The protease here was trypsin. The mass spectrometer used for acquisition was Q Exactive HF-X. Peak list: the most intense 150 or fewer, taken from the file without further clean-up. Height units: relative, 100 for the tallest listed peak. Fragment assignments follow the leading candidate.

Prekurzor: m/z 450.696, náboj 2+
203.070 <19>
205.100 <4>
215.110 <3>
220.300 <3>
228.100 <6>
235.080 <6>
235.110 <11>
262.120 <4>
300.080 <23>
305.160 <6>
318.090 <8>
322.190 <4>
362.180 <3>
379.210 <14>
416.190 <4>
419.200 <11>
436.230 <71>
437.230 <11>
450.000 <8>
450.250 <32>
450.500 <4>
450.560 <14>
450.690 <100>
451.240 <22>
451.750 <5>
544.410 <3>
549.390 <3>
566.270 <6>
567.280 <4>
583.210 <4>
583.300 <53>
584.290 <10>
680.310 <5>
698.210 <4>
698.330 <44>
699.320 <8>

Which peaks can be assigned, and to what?
* 436.23 = y4
* 583.30 = y5
* 698.33 = y6
* 300.08 = b3-H2O
* 203.07 = b2
* 379.21 = y3
* 437.23 = y4 iso1
* 419.20 = y4-NH3
* 318.09 = b3
* 305.16 = y2-NH3
* 566.27 = y5-NH3
* 680.31 = y6-H2O
* 262.12 = FGG internal
* 205.10 = FG internal
* 322.19 = y2
* 362.18 = y3-NH3

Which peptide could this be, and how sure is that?
DSDFGGFR (prob. 99%)

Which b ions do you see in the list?
b2 and b3.

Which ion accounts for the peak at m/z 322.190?
m/z 322.190 is y2: the last 2 residues (FR), charge 1+.